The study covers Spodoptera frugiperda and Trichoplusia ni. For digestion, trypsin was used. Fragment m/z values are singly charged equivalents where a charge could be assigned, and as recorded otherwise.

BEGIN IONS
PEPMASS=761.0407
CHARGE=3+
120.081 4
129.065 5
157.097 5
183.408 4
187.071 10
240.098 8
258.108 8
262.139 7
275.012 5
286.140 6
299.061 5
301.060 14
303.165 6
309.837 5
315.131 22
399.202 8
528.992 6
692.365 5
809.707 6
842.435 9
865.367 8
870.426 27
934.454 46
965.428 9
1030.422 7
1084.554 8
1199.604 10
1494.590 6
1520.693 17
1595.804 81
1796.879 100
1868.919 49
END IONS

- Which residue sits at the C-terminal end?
  The residue is lysine (K).

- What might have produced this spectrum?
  {"VGEQAGGSPDALDSVRTELHDK": "90%", "VGEQAGGSPDSLESVRAELHDK": "5%"}

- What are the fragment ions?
  * 262.139 = y2+
* 399.202 = y3+
* 1199.604 = y10+
* 692.365 = y12++
* 1595.804 = y14+
* 870.426 = y16++
* 1796.879 = y17+
* 934.454 = y18++
* 157.097 = b2+
* 286.140 = b3+
* 129.065 = int. AG
* 187.071 = int. GE
* 240.098 = int. EQ-H2O
* 258.108 = int. EQ
* 315.131 = int. GEQ

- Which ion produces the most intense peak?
  For m/z 1796.879, the assignment is y17+: the last 17 residues (GGSPDALDSVRTELHDK), charge 1+.

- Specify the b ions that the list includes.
  b2 and b3.

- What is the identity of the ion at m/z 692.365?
  m/z 692.365 = y12++; the last 12 residues (ALDSVRTELHDK), charge 2+.